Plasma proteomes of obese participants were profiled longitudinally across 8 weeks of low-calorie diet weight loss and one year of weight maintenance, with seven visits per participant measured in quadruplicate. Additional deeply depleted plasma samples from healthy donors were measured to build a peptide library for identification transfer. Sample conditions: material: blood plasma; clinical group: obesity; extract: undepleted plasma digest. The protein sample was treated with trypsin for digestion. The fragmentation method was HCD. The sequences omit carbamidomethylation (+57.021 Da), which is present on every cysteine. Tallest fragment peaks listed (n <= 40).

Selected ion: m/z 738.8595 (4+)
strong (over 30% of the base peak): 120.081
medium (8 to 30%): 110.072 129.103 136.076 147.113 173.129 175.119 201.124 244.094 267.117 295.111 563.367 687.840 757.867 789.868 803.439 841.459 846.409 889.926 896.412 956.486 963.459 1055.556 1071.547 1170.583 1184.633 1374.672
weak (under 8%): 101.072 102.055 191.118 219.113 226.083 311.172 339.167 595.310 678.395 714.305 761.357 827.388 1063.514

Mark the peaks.
y(1) +R	175.119
y(4) +FLK	563.367
y(5) +D	678.395
y(6) +Y	841.459
y(7) +D	956.486
y(8) +V	1055.556
y(9) +D	1170.583
y(11)^2 +GF	687.840
y(12)^2 +M[Oxidation]	761.357
y(13)^2 +G	789.868
y(14)^2 +L	846.409
y(15)^2 +S	889.926
y(16)^2 +F	963.459
y(18)^2 +SL	1063.514
b(2) +EN	244.094
b(6)	714.305
b(7) +I	827.388
y(13)-CH4SO^2	757.867
b(2)-H2O	226.083
b(3)-H2O	339.167
b(8)-H2O	896.412
a(1)	102.055
internal-IS-CO	173.129
internal-IS	201.124
Imm-Q	101.072
Imm-F	120.081
Imm-Y	136.076

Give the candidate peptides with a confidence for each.
ENIQDNISLFSLGM[Oxidation]GFDVDYDFLKR, very high, 99%